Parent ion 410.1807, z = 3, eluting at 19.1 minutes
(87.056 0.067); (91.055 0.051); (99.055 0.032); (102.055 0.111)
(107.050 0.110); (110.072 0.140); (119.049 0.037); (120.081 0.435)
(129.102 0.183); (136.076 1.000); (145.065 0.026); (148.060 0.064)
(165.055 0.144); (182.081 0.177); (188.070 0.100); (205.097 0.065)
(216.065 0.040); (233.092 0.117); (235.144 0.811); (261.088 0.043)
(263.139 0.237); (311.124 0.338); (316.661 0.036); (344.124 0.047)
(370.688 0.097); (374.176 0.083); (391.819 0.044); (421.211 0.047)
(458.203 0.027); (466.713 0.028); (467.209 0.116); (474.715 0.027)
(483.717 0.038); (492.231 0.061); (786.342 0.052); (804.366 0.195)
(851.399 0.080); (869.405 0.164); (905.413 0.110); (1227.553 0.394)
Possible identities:
#1 KM[Oxidation]RAEDGENY [99%]
Formula: C49H77N15O20S | Precursor error: +1.0 ppm | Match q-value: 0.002 | Precursor neutral mass: 1227.520 Da
Peak labels:
N immonium: 87.056
E immonium: 102.055
Y immonium: 136.076
y1: 182.081
b5^2: 316.661
b6^2: 374.176
b8-18^2: 458.203
b8^2: 467.209
b7: 804.366
b8-64: 869.405

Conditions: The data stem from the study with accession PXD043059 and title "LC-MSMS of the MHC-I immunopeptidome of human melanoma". The sample originates from Homo sapiens. Sample conditions: extract: MHC class I immunoprecipitated peptides. Which protease was used? None; the peptides were measured undigested. Spectra from orbitrap.